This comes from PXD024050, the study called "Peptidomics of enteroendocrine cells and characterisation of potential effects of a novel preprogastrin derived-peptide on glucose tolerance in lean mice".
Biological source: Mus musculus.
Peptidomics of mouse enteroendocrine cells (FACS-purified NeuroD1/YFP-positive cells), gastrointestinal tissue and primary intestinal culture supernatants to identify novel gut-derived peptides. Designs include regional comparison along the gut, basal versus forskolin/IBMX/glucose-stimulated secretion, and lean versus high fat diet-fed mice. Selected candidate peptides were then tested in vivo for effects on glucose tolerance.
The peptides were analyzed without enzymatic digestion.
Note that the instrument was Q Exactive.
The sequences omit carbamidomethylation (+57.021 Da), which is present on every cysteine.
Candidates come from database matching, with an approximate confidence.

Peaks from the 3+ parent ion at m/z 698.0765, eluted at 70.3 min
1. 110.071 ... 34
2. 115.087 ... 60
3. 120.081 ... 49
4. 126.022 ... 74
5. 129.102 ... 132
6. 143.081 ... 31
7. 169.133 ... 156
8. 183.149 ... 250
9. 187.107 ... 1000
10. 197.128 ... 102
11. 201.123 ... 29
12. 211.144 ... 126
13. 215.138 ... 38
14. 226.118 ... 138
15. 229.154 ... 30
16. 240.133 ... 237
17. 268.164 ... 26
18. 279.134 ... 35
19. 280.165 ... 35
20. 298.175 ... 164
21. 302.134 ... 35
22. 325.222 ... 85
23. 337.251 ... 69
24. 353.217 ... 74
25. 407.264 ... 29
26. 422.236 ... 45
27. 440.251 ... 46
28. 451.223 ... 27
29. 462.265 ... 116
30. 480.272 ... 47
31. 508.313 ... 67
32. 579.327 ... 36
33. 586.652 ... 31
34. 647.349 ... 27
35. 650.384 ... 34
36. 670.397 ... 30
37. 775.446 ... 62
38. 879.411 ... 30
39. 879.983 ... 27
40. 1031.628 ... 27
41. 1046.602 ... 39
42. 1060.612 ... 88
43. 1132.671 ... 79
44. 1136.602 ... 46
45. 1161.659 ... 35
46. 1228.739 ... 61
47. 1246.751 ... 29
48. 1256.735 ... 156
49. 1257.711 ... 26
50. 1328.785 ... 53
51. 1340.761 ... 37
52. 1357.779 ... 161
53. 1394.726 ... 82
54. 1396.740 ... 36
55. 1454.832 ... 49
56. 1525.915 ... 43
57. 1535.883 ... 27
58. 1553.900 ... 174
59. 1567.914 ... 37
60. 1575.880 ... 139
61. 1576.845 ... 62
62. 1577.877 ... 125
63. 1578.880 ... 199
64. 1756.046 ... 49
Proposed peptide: AAPIPVTPIGTLKPQPQPVPA
Estimated probability: 90%
Mods: none
Molecular formula: C98H162N24O26
Calculated mass: 2091.2092 Da
Matched intensity: 36%
Bond coverage: 5 of 20
Protein match: Lipoma-preferred partner homolog (Lpp, Q8BFW7)
Location: 189-209
Order not fixed by the main ion series: P5-T7, P8-V19, P20-A21
Identified fragments:
115.087	a2
143.081	b2
187.107	y2
240.133	b3
268.164	y3-H2O
280.165	PVT-H2O internal
298.175	PVT internal
325.222	a4
353.217	b4
407.264	PIPV internal
422.236	PQPV internal
508.313	PIPVT internal
647.349	PQPQPV internal
650.384	b7
670.397	b14-NH3^2
1046.602	prec^2